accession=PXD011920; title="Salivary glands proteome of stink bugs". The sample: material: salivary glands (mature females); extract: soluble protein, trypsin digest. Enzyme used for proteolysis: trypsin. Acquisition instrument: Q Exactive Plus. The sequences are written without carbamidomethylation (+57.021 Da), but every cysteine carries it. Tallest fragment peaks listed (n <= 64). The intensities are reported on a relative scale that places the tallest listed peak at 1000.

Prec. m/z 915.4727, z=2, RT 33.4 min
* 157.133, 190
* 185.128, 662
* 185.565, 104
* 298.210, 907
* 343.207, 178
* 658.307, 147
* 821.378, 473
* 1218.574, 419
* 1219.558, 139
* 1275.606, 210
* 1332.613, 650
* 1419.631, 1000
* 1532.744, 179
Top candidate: AIIISGGPNSVYAEDAPR
Probability correct: 99%
Modifications: none | Elemental formula: C80H128N22O27 | Precursor mass error: -0.6 ppm | Matched intensity: 95% | Backbone bonds with an ion: 9 of 17 | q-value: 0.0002 | Observed mass: 1828.931 Da
Fragment matches:
a2	157.13
b2	185.13
b3	298.21
y3	343.21
y6	658.31
y7	821.38
y11	1218.57
y12	1275.61
y13	1332.61
y14	1419.63
y15	1532.74